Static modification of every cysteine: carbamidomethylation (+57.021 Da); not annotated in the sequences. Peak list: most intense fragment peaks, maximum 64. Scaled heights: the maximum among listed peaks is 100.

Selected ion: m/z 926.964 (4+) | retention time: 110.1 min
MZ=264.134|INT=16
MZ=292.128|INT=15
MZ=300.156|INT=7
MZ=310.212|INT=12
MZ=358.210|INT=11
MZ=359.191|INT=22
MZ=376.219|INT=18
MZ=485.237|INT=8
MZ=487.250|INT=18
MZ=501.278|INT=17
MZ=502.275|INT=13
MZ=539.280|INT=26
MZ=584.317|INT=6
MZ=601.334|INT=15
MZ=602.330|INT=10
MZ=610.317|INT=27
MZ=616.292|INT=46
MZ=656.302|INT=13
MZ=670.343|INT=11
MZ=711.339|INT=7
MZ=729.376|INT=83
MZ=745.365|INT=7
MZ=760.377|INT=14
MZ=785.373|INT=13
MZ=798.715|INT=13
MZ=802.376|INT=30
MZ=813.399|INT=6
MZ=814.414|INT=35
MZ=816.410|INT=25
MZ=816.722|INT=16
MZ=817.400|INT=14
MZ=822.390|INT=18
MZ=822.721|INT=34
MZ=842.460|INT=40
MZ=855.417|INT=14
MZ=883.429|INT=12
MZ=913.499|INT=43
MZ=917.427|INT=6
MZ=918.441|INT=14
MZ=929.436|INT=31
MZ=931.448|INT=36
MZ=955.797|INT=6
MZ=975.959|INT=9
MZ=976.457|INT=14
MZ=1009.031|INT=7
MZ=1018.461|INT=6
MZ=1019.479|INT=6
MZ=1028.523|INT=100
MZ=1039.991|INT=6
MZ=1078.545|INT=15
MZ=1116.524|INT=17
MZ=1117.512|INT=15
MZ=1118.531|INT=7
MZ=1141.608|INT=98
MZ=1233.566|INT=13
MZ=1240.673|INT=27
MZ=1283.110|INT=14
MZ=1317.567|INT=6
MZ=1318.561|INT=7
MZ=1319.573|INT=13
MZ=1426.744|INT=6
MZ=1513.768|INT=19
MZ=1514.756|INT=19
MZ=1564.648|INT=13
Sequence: HLFTSESVSEGHPDKIADQISDAVLDAILEQDPK
Assignment confidence: 0.99
Other candidates: none
Modifications: none
Calculated mass: 3703.8217 Da
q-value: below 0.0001
Protein match: S-adenosylmethionine synthase (metK, P0A819)
Location: 4-37
Observed mass: 3703.827 Da
Stretches of unproven order: H1-S7, V8-E10, G11-H12, P13-A17, D32-K34
Fragment matches: {"300.156": "internal IAD", "359.191": "y3", "487.250": "y4", "616.292": "y5", "656.302": "b12++", "729.376": "y6", "760.377": "b21+++", "798.715": "b22+++", "802.376": "b7", "822.390": "b23+++", "822.721": "b23+++ isotope", "842.460": "y7", "855.417": "b24+++", "883.429": "b8-H2O", "913.499": "y8", "918.441": "b17++", "931.448": "b26+++", "975.959": "b18++", "976.457": "b18++ isotope", "1028.523": "y9", "1039.991": "b19++", "1117.512": "b10", "1141.608": "y10", "1240.673": "y11", "1426.744": "y13", "1513.768": "y14"}

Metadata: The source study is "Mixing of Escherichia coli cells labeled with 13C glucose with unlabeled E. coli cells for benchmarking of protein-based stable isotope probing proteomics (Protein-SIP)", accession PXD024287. Sample species: Escherichia coli. The sample: strain: K-12; material: cell pellet; medium: M9 minimal medium with glucose. Cleavage enzyme: trypsin. Fragment spectra were generated by HCD and measured on Q Exactive Plus.